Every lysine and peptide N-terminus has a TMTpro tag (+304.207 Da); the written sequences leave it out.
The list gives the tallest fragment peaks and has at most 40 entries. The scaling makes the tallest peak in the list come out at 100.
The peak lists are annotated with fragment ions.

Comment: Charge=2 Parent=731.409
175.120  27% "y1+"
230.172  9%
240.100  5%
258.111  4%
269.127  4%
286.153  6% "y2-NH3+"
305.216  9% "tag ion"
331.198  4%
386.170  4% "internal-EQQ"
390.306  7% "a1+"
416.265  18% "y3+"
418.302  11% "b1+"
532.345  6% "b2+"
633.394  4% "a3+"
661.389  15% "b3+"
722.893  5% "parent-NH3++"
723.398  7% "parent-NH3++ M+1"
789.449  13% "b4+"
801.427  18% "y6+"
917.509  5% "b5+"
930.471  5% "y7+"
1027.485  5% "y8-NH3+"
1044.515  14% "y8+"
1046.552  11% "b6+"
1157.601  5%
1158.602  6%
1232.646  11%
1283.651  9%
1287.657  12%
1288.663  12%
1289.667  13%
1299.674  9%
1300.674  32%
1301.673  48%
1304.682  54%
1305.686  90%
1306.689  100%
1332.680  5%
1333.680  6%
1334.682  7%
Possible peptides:
- LNEQQELQR (secure)
Formula: C55[13C]7H105N17[15N]2O21 | Calculated mass: 1460.7908 Da | Intensity explained: 30% | Bond coverage: 7 of 8 | Protein: Nesprin-1 (Syne1, Q6ZWR6)

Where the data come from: The material is from Mus musculus. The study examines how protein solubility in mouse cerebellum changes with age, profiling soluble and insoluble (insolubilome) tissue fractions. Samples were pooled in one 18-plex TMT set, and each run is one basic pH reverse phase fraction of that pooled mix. The digestion used trypsin. The measurements used Orbitrap Exploris 480 as the mass spectrometer and HCD for fragmentation.